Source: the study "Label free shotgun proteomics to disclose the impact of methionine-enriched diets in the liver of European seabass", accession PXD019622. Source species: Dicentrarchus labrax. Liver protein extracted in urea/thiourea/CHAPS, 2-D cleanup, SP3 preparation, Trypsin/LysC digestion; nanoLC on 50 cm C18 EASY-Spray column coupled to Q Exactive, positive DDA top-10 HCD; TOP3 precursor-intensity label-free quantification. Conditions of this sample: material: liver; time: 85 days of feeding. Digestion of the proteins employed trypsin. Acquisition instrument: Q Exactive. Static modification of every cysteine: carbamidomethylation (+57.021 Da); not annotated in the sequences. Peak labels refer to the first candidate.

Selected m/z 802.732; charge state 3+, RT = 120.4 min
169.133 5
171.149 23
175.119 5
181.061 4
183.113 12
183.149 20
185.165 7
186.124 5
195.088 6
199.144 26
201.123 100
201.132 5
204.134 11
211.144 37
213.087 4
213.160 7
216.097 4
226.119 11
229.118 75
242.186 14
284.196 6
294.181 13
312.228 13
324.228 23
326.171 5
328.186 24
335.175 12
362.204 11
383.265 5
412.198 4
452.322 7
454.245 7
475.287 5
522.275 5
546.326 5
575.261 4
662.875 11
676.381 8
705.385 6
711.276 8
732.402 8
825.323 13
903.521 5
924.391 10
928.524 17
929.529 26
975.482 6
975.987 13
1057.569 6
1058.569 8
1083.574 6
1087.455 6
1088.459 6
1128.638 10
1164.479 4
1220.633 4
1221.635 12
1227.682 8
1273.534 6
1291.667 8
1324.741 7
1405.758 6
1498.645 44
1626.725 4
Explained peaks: {"y_2-H2O": 186.12, "a_2": 201.12, "y_2": 204.13, "b_2": 229.12, "int(PLL)": 324.23, "int(VEP)": 326.17, "b_3": 328.19, "y_3": 335.18, "int(PQW)": 412.20, "int(PLLK)": 452.32, "int(PQWY)": 575.26, "y_6": 711.28, "y_7": 825.32, "y_8": 924.39, "y_16 2+": 975.48, "y_16 2+ isotope": 975.99, "y_9": 1087.46, "y_9 isotope": 1088.46, "y_10": 1273.53, "y_12": 1498.65}
Proposed sequence: DIVEPLLKPQWYVNCTDMGK, high
Modified residues: only the fixed ones; Monoisotopic mass: 2405.1759 Da; Explained intensity: 47%